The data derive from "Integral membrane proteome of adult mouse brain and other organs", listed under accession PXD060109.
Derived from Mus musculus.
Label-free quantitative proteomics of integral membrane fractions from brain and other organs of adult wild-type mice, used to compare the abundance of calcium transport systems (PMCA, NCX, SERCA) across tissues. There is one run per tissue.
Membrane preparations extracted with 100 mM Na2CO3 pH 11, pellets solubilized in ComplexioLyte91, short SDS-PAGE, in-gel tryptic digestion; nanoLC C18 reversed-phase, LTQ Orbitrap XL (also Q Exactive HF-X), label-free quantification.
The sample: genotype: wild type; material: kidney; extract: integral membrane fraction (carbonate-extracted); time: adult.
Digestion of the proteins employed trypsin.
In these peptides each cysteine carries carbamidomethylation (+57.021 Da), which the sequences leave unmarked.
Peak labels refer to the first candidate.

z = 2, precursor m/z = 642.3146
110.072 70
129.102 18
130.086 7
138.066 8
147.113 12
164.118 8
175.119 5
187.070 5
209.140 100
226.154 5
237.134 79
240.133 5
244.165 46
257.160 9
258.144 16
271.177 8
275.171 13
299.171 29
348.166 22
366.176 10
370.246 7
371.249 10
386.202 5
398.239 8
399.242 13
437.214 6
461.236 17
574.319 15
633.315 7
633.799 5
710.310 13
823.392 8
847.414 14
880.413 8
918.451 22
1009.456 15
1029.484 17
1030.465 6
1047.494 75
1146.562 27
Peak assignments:
147.113,y1
275.171,y2
461.236,y4
574.319,y5
847.414,y8
918.451,y9
1047.494,y10
1146.562,y11
237.134,b2
366.176,b3
437.214,b4
710.310,b7
823.392,b8
880.413,b9
1009.456,b10
129.102,y1-H2O
130.086,y1-NH3
257.160,y2-H2O
258.144,y2-NH3
386.202,y3-H2O
1029.484,y10-H2O
1030.465,y10-NH3
348.166,b3-H2O
209.140,a2
633.315,precursor-H2O^2+
633.799,precursor-NH3^2+
187.070,int GE
110.072,imm. H
Assignment: HVEAGSELGEQK
Reliability: confident, 99%
Monoisotopic mass: 1282.6153 Da
Error: -0.5 ppm
Bonds covered: 9 of 11
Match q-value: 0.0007
Precursor neutral mass: 1282.615 Da
Cleavage: one end was not made by the enzyme
Order not shown by the fragments: G5-E7